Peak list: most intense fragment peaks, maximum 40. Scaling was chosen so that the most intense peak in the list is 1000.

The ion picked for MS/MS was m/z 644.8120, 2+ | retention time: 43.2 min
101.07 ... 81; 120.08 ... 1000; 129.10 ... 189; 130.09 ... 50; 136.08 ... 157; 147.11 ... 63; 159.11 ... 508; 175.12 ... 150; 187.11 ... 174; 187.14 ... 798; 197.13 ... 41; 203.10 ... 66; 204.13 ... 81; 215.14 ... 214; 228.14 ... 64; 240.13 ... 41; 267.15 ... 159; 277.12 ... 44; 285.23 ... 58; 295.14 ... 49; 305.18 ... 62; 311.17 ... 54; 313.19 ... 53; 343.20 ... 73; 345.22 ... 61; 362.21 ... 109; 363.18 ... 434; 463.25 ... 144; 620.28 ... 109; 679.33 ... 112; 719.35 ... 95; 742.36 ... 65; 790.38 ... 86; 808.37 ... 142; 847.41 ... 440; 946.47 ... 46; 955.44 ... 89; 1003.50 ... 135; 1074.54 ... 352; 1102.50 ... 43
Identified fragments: 120.08: imm. F | 129.10: y1-H2O | 130.09: y1-NH3 | 147.11: y1 | 159.11: a2 | 187.11: b2 | 204.13: y2 | 305.18: y3 | 362.21: y4 | 463.25: y5 | 679.33: y7 | 808.37: y8 | 955.44: y9 | 1102.50: y10
Best hit: SVFFESETGTGK
Estimated confidence: firm, 99%
Mods: none
Share of listed intensity explained: 41%
Protein: DEAD/DEAH box helicase (HMPREF9195_00454, A0AA87TFN6)
Neutral mass: 1287.609 Da
Stretches of unproven order: S1-V2, S6-E7
Probable second peptide in the scan: TIAGVGAVAADGMR, 2+, precursor 644.84. Ions: 175.12: y1 | 215.14: b2 | 343.20: b4 | 363.18: y3 | 620.28: y6 | 719.35: y7 | 847.41: y9 | 1003.50: y11 | 1074.54: y12

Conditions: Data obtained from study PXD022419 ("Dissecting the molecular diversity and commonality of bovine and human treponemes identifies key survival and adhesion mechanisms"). Sample conditions: organism: Treponema sp. T19; material: cell pellet. Enzyme: trypsin. MS instrument: Q Exactive.